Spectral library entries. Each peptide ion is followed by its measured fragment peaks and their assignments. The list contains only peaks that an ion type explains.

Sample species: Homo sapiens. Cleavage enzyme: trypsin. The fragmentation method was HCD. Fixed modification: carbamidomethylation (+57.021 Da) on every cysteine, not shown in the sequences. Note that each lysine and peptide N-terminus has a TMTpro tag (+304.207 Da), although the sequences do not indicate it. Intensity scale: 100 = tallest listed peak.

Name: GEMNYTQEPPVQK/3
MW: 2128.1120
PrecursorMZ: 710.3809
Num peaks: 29
136.075 56 Y immonium
169.133 28 internal-PV-CO
195.113 5 internal-PP
197.128 11 internal-PV
230.113 12 internal-TQ
258.108 10 internal-QE
294.181 7 internal-PPV
305.215 21 cleaved tag
362.236 7 b1
388.256 25 y4 2+
422.240 8 internal-PPVQ
436.780 100 y5 2+
451.321 58 y1
491.279 30 b2
561.371 5 y2-H2O
562.352 13 y2-NH3
579.379 47 y2
594.323 5 a3
622.319 28 b3
678.450 22 y3
708.364 8 a4
736.362 83 b4
775.499 41 y4
871.431 15 a5
872.552 59 y5
899.425 29 b5
982.464 10 b6-H2O
1000.471 18 b6
1128.529 12 b7
Confidence in the match: 99%

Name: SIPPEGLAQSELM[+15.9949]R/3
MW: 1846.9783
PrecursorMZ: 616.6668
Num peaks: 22
175.119 11 y1
284.123 5 internal-PEG
305.215 9 cleaved tag
324.156 8 internal-PPE
371.240 5 y3-CH4SO
381.177 15 internal-PPEG
392.248 37 b1
477.337 14 a2
487.321 12 b2-H2O
500.283 5 y4-CH4SO
505.332 100 b2
587.314 21 y5-CH4SO
651.312 13 y5
715.372 21 y6-CH4SO
779.370 10 y6
786.409 27 y7-CH4SO
828.479 4 b5
850.408 11 y7
885.501 24 b6
956.516 12 y9-CH4SO
1085.556 5 y10-CH4SO
1182.609 10 y11-CH4SO
Confidence in the match: 99%

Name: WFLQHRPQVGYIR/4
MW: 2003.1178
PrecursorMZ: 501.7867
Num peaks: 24
110.071 17 H immonium
112.087 5 R-NH3 immonium
120.081 100 F immonium
136.075 5 Y immonium
158.092 3 y1-NH3
159.091 4 W immonium
175.119 20 y1
226.118 2 internal-PQ
305.215 9 cleaved tag
463.300 9 a1
491.294 24 b1
494.787 5 y8 2+
508.286 6 y4
563.316 16 y9 2+
607.353 4 y5
618.834 10 y10-NH3 2+
627.345 15 y10 2+
638.363 18 b2
675.377 2 y11-NH3 2+
683.887 9 y11 2+
684.389 9 y11 2+ 13C
751.445 3 b3
832.465 19 y7
971.537 3 y8-NH3
Confidence in the match: 99%